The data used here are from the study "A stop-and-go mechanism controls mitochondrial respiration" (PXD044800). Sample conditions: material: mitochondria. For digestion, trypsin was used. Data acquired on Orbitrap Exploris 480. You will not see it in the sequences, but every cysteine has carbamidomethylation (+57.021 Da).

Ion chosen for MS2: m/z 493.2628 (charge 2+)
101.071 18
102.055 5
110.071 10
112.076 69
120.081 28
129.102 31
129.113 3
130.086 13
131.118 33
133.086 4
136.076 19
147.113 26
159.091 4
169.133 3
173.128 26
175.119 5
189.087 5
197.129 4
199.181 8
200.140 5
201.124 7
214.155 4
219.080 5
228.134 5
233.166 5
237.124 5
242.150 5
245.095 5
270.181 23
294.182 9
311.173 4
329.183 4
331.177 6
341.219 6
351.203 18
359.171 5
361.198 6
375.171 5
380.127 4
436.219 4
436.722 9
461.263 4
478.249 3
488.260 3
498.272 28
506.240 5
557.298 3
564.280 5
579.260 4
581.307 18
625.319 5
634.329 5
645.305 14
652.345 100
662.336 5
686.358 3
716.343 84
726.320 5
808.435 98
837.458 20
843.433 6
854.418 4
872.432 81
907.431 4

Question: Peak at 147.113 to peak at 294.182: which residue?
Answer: Delta = 147.069; match: phenylalanine (F) (residue mass 147.068).

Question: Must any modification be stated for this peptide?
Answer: Modified: yes (formylation on K2 and oxidation on M4).

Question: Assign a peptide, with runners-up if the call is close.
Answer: IK[+27.9949]AM[+15.9949]FGFK
Certainty: probable, 90%

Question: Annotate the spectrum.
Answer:
147.113: y(1)
294.182: y(2)
351.203: y(3)
498.272: y(4)
645.305: y(5)
716.343: y(6)
872.432: y(7)
436.722: y(7)++
270.181: b(2)
341.219: b(3)
129.102: y(1)-H2O
130.086: y(1)-NH3
581.307: y(5)-CH4SO
652.345: y(6)-CH4SO
808.435: y(7)-CH4SO
461.263: parent-CH4SO++
375.171: int. K[+27.9949]AM[+15.9949]
120.081: imm. F